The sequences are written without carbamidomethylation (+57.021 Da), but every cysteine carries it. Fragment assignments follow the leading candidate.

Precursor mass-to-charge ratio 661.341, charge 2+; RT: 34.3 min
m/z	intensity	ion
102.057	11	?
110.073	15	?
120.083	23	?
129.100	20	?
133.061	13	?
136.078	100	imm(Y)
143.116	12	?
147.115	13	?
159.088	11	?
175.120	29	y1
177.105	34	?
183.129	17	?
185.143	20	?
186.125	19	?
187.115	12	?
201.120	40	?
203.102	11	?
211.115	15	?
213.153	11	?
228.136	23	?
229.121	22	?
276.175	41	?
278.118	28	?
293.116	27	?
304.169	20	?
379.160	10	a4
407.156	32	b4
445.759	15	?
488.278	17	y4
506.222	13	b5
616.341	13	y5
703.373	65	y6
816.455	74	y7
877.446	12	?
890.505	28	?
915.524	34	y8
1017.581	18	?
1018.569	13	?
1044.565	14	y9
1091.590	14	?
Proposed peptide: GGYEVLSQALER, 0.99
Modifications: none
Calculated monoisotopic mass: 1320.6674 Da
Backbone bonds with an ion: 7 of 11
Protein's organism: Escherichia coli
Measured neutral mass: 1320.667 Da

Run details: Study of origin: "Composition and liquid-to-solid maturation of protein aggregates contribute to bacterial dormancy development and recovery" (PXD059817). The sample comes from Escherichia coli. Sample details: material: cells; extract: insoluble protein aggregates (detergent-washed pellet). The peptides come from proteins digested with trypsin. Acquired on Q Exactive HF.